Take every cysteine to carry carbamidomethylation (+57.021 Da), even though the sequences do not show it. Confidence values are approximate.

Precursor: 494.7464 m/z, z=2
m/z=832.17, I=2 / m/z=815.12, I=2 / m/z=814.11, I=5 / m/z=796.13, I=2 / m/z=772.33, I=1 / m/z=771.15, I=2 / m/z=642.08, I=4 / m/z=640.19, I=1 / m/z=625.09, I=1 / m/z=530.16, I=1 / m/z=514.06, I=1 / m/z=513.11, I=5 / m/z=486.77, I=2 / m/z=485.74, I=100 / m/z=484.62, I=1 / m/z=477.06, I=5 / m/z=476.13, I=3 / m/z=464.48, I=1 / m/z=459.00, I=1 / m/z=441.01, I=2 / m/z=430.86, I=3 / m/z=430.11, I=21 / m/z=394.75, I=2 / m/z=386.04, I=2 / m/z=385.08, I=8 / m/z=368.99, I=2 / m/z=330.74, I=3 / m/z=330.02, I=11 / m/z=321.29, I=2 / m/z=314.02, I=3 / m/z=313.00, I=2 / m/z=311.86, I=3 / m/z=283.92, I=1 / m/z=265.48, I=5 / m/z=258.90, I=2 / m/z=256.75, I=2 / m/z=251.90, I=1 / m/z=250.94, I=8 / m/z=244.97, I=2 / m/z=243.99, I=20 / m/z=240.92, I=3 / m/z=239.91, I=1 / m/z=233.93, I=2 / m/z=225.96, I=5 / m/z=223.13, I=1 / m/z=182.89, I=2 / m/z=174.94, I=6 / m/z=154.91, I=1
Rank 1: EAEEQARR
P(correct): 99%
Elemental formula: C38H65N15O16
Calculated monoisotopic mass: 987.4734 Da
Cleavages seen: 5 of 7
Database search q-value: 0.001
Protein: Translation initiation factor IF-2 (infB, P0A706)
Protein positions: 111-118
Observed mass: 987.478 Da
Order not fixed by the main ion series: Q5-R7
Assigned peaks: y1 174.94; y4 2+ 265.48; y6 2+ 394.75; y7 2+ 430.11; b3 330.02; b7 814.11; y2-NH3 314.02; y3-NH3 385.08; y4-NH3 513.11; y5-NH3 642.08; y6-NH3 771.15; b3-H2O 311.86; precursor-H2O 2+ 485.74; y3-NH3 M+1 386.04; y4-NH3 M+1 514.06; y6-NH3 M+1 772.33; b7 M+1 815.12

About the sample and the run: The sample was obtained from Escherichia coli. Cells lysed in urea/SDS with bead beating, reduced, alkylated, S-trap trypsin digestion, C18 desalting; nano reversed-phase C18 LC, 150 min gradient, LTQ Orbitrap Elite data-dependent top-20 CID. Sample conditions: material: cells. Protein digestion was performed with trypsin. Setup: LTQ Orbitrap Elite, CID. Low-resolution MS/MS; allow 0.5 m/z on fragment masses.